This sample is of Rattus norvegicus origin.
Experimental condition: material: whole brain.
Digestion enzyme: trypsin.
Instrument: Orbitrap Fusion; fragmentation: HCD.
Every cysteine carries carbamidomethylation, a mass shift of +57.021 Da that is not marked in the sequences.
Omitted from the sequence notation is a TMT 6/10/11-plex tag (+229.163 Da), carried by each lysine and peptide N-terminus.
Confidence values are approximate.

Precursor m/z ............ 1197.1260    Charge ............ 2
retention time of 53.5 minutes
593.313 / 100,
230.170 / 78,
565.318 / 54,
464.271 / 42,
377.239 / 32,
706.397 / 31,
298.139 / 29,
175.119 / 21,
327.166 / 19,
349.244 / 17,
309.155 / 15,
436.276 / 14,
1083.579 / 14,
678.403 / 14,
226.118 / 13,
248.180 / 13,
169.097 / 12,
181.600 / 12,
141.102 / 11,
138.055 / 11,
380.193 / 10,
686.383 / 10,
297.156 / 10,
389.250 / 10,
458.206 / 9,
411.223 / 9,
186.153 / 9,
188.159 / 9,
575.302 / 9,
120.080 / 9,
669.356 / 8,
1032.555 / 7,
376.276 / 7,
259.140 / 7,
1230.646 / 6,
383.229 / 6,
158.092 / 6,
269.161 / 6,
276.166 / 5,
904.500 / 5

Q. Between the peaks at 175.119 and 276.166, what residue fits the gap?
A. A gap of 101.047 fits threonine (T), residue mass 101.048.

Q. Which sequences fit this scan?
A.
* FSELPTQMFPAGATPAEITR, probability 0.99

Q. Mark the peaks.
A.
593.313,b3
230.170,intact tag
565.318,a3
464.271,b2
377.239,b1
706.397,b4
298.139,internal PAE
175.119,y1
327.166,internal PTQ
349.244,a1
309.155,internal PTQ-H2O
436.276,a2
1083.579,y11
678.403,a4
226.118,internal PAG
169.097,internal PA
141.102,internal PA-CO
686.383,y6
297.156,internal PAGA
389.250,y3
458.206,internal PTQM
411.223,internal PAEI
575.302,b3-H2O
120.080,F immonium
669.356,y6-NH3
1032.555,b7
259.140,y2-NH3
1230.646,y12
158.092,y1-NH3
276.166,y2
904.500,b6

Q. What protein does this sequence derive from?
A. Protein AAR2 homolog (Aar2, A0A0G2K0P7), residues 244 to 263.

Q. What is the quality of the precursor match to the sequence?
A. The error is +3.1 ppm, given a calculated m/z of 1197.1223.

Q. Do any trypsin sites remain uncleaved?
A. No, none.

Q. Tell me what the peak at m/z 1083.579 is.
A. m/z 1083.579 represents y11, namely the last 11 residues (PAGATPAEITR), charge 1+.